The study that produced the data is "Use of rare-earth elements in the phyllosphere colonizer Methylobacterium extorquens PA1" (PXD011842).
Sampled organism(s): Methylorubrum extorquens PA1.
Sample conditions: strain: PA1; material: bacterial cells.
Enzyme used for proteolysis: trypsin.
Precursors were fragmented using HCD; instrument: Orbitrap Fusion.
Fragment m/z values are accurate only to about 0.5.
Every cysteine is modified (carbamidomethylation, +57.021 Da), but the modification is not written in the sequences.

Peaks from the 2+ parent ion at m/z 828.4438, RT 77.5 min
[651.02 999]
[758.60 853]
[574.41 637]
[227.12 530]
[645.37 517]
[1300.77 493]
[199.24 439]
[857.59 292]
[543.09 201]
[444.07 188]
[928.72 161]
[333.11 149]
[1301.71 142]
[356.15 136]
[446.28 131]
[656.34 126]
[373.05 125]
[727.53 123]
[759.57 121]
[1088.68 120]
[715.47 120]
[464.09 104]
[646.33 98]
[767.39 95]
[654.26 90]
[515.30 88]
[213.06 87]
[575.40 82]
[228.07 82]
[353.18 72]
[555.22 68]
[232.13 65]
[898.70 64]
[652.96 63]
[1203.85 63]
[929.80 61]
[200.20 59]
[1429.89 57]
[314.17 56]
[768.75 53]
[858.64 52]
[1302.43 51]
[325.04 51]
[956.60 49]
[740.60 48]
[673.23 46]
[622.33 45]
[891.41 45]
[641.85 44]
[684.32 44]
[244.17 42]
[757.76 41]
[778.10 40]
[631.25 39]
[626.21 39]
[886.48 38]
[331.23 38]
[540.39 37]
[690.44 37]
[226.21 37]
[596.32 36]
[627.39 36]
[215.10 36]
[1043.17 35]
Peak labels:
651.02 y13++
758.60 y8
574.41 y6
227.12 b2
645.37 y7
1300.77 y13
199.24 a2
857.59 y9
928.72 y10
333.11 y3
1301.71 y13 M+1
356.15 b3
446.28 y4
759.57 y8 M+1
1088.68 y11
715.47 y14++
646.33 y7 M+1
575.40 y6 M+1
232.13 y2
898.70 b8
1203.85 y12
929.80 y10 M+1
1429.89 y14
858.64 y9 M+1
740.60 y8-H2O
540.39 a5
215.10 y2-NH3
Likeliest peptide: LLEPDCAVLAGAITGR (prob. 99%)
Modified residues: only the fixed ones | Elemental formula: C71H122N20O23S | Monoisotopic mass: 1654.8712 Da | Share of listed intensity explained: 72% | Bond coverage: 12 of 15 | Protein match: 1-(5-phosphoribosyl)-5-[(5-phosphoribosylamino)methylideneamino] imidazole-4-carboxamide isomerase (hisA, A0A1S1P8S8) | Protein positions: 208-223 | Measured neutral mass: 1654.873 Da